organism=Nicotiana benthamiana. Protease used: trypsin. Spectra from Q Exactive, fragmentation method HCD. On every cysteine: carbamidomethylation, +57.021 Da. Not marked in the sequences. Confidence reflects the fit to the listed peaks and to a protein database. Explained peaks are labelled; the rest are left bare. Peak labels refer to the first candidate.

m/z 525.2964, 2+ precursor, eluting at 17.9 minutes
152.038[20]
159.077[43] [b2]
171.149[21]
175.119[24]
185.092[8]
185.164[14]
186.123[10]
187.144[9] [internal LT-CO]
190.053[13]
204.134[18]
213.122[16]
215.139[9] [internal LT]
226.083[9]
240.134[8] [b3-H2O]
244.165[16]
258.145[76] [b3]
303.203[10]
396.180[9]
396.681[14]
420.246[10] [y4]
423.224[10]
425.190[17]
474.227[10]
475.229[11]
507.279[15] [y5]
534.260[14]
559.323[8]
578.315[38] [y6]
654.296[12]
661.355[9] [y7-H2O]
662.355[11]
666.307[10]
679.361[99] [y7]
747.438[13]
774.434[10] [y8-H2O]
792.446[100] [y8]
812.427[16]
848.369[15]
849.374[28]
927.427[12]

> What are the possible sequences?
TGVLTASSSVK, 99%

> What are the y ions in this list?
y4, y5, y6, y7 and y8.

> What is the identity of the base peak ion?
The annotation at m/z 792.446 is y8, which stands for the last 8 residues (LTASSSVK), charge 1+.

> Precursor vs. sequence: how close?
The mass error is +1.7 ppm, as the calculated m/z is 525.2955.

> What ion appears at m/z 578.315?
mz=578.315; ion=y6; description=the last 6 residues (ASSSVK), charge 1+